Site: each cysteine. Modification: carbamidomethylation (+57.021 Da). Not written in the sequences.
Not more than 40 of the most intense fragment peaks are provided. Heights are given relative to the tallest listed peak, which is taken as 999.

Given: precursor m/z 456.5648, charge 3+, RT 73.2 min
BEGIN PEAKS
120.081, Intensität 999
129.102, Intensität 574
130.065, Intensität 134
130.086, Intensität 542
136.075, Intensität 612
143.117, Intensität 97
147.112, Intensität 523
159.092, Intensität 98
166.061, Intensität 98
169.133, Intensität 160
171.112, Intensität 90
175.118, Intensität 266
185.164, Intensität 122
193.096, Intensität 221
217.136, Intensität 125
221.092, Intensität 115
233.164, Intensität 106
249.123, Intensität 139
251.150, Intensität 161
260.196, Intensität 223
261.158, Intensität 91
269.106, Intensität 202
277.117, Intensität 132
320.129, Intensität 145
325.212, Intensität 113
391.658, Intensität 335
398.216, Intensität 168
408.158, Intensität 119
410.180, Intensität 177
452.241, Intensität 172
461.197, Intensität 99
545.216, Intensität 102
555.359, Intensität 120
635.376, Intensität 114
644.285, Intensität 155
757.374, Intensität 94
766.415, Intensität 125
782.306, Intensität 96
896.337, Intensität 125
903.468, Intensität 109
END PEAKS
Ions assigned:
147.112  y(1) +K
260.196  y(2) +L
635.376  y(5) +FEV
766.415  y(6) +M
903.468  y(7) +H
452.241  y(7)^2
171.112  b(2) +IG
129.102  y(1)-H2O
130.086  y(1)-NH3
143.117  a(2)
193.096  internal-GY-CO
221.092  internal-GY
249.123  internal-FE-CO
269.106  internal-MH
277.117  internal-FE
408.158  internal-MFE
545.216  internal-HMFE
120.081  F immonium
136.075  Y immonium
Top hit: IGYMHMFEVLK [high]
PTMs: none
Formula: C64H98N14O15S2
Calculated mass: 1366.6778 Da
Precursor mass error: -3.8 ppm
Explained intensity: 64%
Bond coverage: 6 of 10
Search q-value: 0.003
From protein: Neurobeachin like 1 (Nbeal1, E9PYP2)
Location: 401-411
Precursor neutral mass: 1366.673 Da
Stretches of unproven order: I1-G2, Y3-M4, F7-V9

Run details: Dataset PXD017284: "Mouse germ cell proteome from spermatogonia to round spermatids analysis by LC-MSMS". The sample under study is from Mus musculus. Protein digestion was performed with trypsin. Instrument: Q Exactive HF, HCD.